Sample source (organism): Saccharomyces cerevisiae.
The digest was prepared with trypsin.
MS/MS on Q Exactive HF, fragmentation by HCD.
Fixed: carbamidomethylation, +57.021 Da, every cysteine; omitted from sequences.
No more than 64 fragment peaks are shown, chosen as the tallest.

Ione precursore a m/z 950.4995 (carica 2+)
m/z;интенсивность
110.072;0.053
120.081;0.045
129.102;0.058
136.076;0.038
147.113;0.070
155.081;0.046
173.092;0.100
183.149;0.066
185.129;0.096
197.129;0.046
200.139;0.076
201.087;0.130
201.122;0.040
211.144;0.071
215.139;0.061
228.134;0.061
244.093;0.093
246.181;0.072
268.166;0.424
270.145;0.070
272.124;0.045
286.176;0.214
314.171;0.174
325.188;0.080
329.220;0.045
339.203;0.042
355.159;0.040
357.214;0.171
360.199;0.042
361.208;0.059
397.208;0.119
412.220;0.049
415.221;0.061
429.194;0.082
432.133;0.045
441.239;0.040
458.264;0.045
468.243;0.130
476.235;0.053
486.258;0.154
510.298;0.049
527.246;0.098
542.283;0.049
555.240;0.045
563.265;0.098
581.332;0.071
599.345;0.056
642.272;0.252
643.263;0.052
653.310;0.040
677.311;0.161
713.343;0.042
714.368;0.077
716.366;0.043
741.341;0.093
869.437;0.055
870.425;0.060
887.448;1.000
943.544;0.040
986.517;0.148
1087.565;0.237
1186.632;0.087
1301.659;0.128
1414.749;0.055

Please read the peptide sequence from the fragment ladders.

For the precursor at m/z 950.4995 in charge state 2+, the neutral mass is 1898.984 Da.

y ladder from the C-terminus, baseline water + proton = 19.018:
y1 147.113: +128.095 = K
y2 246.181: +99.068 = V
y3 361.208: +115.027 = D
y4 476.235: +115.027 = D
y5 563.265: +87.030 = S
y6 677.311: +114.046 = N
y8 887.448: +210.137 = perhaps L/I + P (order unknown)
y9 986.517: +99.069 = V
y10 1087.565: +101.048 = T
y11 1186.632: +99.067 = V
y12 1301.659: +115.027 = D
y13 1414.749: +113.090 = L/I
The whole peptide (MH+) lies 485.24 above the last y ion, matching residues left unassigned

b series from the N-terminal end, starting value H+ (1.007):
b2 173.092: +172.085 = perhaps A + T (order unknown)
b3 286.176: +113.084 = L/I
b4 357.214: +71.038 = A
b5 486.258: +129.044 = E
b6 599.345: +113.087 = L/I
b7 714.368: +115.023 = D

These singly charged ions give only part of the sequence: {172.085}LAELDVTV{210.137}NSDDVK. L stands for leucine or isoleucine, which have the same mass.

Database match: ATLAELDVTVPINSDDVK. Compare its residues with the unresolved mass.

172.085 = AT (calculated 172.085)
210.137 = PI (calculated 210.137)
Peptide mass: 1898.984 Da (calculated).

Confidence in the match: 0.99
Peak identities: 129.102 y1-H2O, 147.113 y1, 155.081 b2-H2O, 173.092 b2, 183.149 internal-PI-CO, 185.129 internal-LA, 197.129 internal-VP, 200.139 internal-IN-CO, 201.087 internal-AE, 201.122 internal-VT, 211.144 internal-PI, 215.139 internal-TL, 228.134 internal-IN, 246.181 y2, 268.166 b3-H2O, 286.176 b3, 314.171 internal-LAE, 325.188 internal-PIN, 329.220 a4, 339.203 b4-H2O, 357.214 b4, 361.208 y3, 412.220 internal-PINS, 415.221 internal-TLAE, 458.264 a5, 468.243 b5-H2O, 476.235 y4, 486.258 b5, 527.246 internal-PINSD, 563.265 y5, 581.332 b6-H2O, 599.345 b6, 642.272 internal-PINSDD, 677.311 y6, 714.368 b7, 869.437 y8-H2O, 870.425 y8-NH3, 887.448 y8, 986.517 y9, 1087.565 y10, 1186.632 y11, 1301.659 y12, 1414.749 y13